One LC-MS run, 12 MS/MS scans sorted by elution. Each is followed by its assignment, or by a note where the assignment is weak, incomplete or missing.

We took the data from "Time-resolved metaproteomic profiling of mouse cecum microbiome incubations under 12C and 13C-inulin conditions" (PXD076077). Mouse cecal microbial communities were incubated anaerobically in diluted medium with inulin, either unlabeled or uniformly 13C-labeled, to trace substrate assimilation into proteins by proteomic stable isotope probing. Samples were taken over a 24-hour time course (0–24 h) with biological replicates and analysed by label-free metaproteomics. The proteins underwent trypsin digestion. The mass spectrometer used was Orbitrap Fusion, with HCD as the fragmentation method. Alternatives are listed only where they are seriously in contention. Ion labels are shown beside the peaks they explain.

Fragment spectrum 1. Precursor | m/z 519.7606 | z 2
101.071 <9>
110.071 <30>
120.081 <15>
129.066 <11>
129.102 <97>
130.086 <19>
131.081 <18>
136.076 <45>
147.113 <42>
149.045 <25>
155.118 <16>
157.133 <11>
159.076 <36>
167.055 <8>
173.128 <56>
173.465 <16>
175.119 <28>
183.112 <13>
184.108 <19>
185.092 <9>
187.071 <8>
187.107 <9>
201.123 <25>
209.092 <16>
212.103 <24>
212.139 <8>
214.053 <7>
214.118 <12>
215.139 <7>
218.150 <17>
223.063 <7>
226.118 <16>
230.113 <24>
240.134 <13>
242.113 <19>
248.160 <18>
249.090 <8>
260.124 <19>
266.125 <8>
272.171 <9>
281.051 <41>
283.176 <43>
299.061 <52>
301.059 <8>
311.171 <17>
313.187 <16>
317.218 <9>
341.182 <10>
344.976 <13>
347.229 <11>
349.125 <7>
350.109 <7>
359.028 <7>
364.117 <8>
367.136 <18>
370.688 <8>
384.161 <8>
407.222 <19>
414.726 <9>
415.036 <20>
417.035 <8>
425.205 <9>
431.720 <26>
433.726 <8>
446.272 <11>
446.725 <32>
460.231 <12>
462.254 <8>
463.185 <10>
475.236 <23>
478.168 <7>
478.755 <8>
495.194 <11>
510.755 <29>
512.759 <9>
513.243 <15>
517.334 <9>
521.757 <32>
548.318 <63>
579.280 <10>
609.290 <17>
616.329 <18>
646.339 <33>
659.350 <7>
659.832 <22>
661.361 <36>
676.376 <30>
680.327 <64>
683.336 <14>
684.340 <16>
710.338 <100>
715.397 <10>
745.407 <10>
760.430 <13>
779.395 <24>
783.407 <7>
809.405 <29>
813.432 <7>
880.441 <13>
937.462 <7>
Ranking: no confident match

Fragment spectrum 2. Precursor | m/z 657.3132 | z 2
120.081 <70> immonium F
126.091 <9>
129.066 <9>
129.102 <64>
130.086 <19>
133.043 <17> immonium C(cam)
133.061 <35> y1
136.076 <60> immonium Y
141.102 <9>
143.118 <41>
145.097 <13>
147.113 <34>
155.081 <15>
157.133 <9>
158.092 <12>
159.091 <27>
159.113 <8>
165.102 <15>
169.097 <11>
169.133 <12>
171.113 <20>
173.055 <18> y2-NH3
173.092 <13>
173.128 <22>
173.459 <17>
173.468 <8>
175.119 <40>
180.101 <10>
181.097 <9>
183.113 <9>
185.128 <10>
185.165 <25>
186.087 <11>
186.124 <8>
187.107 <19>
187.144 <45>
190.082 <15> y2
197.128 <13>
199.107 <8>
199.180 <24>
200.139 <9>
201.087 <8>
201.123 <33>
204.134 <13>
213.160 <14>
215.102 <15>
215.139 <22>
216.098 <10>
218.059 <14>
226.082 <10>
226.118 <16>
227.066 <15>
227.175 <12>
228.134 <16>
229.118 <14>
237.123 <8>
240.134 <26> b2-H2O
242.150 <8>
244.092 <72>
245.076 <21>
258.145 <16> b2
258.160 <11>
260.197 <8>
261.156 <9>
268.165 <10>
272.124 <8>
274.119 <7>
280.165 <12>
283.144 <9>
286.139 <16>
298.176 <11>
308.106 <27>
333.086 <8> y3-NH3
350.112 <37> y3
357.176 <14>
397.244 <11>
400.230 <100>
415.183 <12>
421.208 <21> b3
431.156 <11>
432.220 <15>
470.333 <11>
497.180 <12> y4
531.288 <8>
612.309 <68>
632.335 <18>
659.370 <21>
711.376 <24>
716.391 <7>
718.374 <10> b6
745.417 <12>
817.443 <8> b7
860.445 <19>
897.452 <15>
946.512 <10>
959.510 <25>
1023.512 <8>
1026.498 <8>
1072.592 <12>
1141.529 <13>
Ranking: {"EKYPTVVFC[+57.0215]GN": "strong, 95%"}

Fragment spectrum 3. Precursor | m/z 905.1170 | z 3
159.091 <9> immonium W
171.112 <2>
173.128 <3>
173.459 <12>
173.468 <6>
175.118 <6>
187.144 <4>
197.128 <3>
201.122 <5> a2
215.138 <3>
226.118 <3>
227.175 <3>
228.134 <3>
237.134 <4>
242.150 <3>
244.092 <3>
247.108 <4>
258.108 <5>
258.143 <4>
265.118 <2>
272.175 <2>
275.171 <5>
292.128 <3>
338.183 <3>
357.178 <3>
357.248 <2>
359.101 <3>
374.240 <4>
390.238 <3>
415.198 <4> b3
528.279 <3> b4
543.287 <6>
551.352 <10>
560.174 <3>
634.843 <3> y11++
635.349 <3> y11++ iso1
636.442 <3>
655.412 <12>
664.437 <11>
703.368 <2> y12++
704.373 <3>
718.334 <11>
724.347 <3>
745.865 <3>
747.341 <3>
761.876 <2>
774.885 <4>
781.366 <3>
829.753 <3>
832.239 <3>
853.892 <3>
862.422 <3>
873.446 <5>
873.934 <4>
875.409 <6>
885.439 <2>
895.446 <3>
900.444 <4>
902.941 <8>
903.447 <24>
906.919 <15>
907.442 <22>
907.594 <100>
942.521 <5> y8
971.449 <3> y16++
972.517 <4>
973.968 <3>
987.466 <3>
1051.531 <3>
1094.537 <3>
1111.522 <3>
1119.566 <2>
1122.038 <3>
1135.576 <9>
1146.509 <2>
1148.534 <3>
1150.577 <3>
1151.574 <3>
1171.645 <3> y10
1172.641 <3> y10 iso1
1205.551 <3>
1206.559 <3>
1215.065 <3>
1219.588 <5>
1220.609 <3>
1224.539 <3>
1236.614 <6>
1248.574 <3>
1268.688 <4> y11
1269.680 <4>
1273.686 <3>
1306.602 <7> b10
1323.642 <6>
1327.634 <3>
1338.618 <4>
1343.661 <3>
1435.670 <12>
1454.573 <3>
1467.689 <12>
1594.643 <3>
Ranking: {"LDWLNKYDEEHPTQPIQEEAKK isolated at M+2": "moderate, 75%"}

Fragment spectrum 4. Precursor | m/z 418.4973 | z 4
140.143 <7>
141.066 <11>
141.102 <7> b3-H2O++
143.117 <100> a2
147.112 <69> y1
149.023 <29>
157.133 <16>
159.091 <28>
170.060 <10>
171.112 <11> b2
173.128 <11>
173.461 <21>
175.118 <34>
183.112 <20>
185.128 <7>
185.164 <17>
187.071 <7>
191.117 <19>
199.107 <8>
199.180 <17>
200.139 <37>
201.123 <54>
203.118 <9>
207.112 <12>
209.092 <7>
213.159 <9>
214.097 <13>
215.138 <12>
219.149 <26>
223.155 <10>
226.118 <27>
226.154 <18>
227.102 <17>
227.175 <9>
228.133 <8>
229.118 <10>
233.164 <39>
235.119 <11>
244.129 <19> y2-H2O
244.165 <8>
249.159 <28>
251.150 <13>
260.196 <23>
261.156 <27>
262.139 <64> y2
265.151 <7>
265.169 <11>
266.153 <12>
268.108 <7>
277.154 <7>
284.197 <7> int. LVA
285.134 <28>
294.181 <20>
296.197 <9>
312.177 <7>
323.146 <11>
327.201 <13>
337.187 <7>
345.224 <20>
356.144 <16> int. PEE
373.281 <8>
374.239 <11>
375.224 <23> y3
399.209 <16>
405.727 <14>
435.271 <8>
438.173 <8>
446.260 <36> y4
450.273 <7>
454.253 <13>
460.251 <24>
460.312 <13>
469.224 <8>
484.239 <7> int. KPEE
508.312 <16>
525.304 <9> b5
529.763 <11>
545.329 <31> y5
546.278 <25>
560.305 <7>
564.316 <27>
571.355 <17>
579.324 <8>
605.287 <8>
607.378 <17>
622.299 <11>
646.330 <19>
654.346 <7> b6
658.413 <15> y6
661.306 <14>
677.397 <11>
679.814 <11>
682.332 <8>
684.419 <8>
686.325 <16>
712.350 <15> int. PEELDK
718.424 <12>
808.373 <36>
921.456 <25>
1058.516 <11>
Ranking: {"GIKPEELDKLVAIDK isolated at M+3": "very strong, 99%"}

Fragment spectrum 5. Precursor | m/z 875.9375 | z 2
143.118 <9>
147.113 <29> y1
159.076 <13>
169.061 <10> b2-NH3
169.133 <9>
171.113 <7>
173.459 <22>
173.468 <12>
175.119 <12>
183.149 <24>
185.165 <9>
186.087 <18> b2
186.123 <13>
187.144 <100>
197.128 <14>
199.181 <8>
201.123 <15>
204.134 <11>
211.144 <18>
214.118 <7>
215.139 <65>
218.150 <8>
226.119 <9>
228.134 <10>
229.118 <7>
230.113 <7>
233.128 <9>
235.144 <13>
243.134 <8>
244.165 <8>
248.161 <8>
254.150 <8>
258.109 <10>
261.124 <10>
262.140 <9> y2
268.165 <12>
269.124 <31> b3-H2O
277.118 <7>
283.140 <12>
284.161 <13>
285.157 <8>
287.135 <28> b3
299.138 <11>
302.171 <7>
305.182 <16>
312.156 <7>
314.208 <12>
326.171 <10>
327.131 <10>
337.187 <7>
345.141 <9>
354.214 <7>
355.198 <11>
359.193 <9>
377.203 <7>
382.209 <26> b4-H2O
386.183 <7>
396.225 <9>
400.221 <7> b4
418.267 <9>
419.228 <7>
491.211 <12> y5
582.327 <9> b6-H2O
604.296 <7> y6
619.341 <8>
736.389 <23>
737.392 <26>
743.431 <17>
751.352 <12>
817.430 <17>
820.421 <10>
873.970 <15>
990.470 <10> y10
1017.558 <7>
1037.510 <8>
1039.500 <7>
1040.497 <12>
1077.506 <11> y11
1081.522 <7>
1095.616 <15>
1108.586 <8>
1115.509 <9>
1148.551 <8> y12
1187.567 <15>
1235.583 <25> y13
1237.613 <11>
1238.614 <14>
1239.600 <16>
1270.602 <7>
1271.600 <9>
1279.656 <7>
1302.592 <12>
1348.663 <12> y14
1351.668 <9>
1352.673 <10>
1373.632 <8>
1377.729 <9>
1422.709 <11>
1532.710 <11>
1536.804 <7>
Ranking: {"GQTIISASGDTLLGGDDK isolated at M+3": "strong, 90%"}

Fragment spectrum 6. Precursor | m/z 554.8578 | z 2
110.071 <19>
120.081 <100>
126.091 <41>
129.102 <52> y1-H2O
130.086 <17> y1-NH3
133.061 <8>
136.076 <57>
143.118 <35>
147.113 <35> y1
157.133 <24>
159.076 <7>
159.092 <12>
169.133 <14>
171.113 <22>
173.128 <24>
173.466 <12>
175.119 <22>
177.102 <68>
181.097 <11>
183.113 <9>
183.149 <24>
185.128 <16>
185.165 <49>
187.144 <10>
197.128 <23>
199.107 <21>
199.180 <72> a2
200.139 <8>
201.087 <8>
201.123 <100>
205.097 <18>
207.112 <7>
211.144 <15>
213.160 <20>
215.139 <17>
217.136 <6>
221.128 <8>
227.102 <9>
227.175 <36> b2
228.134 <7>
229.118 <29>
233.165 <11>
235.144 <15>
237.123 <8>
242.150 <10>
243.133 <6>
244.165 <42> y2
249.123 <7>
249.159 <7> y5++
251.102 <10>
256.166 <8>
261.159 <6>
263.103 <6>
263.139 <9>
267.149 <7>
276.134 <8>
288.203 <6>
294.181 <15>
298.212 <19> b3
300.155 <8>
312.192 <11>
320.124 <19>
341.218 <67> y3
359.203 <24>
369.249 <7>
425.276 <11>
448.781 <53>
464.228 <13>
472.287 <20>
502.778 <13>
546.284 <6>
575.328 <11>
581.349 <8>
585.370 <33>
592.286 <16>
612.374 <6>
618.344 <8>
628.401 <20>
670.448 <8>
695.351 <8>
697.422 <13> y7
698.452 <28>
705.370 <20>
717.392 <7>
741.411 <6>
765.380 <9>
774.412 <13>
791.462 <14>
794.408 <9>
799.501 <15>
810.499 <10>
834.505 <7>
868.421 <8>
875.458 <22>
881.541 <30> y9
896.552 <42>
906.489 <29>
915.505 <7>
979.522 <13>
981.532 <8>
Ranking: {"ILAISLGVPPK isolated at M+1": "strong, 90%"}

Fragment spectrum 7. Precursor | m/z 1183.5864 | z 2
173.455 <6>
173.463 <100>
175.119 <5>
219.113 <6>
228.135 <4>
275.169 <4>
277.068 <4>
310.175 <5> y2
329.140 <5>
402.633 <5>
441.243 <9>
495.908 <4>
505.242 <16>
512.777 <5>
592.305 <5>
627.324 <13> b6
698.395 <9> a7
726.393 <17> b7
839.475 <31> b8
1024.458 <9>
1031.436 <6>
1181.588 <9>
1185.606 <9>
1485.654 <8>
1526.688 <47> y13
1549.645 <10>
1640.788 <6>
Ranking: {"LYGGVHVLPPYQQASGSDWYK isolated at M+1": "weak, 60%"}

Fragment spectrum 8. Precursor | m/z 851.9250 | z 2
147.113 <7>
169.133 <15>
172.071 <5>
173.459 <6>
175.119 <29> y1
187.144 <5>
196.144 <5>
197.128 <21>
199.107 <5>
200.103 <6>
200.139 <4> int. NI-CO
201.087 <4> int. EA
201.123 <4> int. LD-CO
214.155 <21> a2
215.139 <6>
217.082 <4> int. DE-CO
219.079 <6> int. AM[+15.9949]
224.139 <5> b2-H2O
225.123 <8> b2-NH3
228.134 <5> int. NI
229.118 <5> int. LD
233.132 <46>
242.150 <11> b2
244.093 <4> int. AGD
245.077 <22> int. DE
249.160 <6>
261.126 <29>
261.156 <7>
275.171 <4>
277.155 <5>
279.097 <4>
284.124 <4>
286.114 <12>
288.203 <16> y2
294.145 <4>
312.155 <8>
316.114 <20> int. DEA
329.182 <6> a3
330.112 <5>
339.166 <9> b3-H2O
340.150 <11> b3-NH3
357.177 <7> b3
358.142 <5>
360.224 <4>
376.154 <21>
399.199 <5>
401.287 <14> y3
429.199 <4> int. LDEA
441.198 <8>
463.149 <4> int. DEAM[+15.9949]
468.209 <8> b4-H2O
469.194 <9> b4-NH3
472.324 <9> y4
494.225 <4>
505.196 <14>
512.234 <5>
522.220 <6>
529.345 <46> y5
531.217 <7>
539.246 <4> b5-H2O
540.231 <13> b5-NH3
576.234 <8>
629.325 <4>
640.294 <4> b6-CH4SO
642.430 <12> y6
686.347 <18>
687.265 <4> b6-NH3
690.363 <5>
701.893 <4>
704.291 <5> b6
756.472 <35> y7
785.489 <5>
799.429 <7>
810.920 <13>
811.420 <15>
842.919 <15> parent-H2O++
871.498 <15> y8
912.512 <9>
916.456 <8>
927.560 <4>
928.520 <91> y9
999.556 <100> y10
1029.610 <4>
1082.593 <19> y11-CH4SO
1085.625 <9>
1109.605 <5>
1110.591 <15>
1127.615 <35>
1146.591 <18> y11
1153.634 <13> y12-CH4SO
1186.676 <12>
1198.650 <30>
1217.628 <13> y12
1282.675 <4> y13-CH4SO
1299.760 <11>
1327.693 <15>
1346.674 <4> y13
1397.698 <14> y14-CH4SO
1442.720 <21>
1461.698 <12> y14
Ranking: {"QLDEAM[+15.9949]AGDNIGALLR": "moderate, 80%", "M[+15.9949]LDEAQAGDNIGALLR": "very weak, 10%"}
Different peptides fit this precursor.

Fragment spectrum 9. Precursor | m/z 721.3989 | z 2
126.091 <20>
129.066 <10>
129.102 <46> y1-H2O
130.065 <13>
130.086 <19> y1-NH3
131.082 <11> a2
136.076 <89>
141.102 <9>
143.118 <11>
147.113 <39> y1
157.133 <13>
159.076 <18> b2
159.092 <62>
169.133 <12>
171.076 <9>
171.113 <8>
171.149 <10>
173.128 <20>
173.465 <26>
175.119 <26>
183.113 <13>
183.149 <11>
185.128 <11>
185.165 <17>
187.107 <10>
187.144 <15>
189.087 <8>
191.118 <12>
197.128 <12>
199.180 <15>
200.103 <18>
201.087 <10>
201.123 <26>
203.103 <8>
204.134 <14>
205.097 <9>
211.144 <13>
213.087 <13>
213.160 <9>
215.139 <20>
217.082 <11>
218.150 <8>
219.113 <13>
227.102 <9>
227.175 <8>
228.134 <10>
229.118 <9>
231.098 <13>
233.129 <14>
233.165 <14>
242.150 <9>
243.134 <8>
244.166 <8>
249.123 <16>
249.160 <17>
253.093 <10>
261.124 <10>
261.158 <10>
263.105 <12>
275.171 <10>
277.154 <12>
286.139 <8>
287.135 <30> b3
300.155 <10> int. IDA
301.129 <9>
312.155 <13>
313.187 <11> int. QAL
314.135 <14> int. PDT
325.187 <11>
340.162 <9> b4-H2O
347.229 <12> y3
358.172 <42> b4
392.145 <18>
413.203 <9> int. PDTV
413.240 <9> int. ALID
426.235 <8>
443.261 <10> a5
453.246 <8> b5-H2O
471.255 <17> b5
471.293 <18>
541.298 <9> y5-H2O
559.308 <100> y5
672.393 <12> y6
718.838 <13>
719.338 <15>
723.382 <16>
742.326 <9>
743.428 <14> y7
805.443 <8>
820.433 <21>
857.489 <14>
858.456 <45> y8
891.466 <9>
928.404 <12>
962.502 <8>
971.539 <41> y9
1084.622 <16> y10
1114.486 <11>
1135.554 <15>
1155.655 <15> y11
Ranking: {"SAQALIDAIPDTVK": "very strong, 99%"}

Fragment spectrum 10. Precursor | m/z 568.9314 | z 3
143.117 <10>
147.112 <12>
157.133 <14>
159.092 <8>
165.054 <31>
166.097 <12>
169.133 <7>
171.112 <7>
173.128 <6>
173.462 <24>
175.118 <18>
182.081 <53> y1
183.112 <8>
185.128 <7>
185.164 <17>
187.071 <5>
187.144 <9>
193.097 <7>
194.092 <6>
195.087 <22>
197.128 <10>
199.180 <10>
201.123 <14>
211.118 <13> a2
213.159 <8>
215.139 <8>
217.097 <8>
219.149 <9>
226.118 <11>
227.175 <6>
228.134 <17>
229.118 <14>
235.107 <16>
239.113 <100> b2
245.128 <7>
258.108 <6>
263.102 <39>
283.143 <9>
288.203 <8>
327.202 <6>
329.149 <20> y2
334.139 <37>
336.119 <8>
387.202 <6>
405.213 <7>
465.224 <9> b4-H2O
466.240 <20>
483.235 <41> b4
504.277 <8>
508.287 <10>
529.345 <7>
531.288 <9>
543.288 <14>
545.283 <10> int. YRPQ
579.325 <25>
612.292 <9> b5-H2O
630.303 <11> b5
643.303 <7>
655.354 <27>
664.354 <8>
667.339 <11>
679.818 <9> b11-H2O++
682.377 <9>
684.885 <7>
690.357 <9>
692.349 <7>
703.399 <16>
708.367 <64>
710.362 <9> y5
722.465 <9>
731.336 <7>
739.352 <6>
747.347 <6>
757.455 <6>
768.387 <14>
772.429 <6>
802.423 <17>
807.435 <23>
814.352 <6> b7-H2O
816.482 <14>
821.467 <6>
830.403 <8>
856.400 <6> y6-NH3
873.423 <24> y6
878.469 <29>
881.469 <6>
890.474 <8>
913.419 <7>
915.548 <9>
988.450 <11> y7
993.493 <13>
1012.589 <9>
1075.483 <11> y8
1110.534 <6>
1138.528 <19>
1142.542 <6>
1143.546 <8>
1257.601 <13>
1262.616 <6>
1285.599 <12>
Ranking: {"HTPFFSDYRPQFY": "very strong, 99%"}

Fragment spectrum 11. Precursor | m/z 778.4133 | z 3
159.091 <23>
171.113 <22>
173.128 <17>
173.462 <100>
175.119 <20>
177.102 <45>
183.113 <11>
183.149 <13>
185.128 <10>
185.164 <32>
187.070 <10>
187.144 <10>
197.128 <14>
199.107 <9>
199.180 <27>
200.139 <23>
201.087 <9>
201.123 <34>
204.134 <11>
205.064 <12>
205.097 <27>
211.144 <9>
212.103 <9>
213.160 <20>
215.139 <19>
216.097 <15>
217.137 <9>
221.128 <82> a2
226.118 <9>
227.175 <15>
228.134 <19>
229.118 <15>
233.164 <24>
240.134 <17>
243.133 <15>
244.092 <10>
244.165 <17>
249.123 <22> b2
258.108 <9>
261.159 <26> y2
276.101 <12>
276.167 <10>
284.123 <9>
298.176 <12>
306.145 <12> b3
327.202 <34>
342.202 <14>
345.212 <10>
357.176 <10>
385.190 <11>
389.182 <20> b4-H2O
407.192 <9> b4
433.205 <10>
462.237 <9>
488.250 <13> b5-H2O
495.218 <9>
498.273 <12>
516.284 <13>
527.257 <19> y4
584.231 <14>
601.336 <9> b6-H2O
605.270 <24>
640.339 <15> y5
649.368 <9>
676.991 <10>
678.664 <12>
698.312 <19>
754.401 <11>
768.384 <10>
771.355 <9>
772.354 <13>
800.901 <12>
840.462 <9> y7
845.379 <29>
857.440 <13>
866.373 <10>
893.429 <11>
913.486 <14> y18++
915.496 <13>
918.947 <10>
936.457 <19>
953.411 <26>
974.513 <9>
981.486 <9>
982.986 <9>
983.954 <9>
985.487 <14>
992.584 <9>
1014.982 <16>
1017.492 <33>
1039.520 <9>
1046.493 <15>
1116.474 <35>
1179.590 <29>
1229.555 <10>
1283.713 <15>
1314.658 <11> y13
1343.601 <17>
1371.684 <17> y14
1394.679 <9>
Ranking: {"TFGTVLLDLGGGSTTATVIHENK isolated at M+2": "strong, 90%"}

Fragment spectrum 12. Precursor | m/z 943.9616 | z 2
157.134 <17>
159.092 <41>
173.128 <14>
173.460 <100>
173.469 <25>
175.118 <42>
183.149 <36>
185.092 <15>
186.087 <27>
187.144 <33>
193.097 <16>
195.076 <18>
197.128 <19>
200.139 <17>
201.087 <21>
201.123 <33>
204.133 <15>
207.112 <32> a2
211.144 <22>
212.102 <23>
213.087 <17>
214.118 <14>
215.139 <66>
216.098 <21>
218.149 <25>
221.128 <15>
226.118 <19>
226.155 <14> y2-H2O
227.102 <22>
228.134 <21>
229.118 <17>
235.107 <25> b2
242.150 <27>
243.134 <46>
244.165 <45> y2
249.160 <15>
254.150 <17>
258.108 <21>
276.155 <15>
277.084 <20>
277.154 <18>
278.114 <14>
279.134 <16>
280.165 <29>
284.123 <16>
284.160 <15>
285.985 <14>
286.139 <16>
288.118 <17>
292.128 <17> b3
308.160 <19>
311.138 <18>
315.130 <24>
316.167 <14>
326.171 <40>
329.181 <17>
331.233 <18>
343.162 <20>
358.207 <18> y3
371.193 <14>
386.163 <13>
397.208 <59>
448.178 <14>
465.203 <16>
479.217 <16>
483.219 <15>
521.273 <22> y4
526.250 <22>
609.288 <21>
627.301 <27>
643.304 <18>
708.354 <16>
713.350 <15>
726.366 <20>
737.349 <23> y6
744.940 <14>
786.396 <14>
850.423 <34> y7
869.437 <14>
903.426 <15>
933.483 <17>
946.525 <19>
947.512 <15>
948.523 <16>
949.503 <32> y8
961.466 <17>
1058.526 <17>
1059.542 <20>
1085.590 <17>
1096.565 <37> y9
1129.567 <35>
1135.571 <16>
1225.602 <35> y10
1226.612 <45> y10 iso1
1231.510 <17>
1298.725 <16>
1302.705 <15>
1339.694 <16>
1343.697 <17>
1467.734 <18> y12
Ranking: {"YAGQEIQ[+0.9840]FVISEYNPK": "strong, 85%"}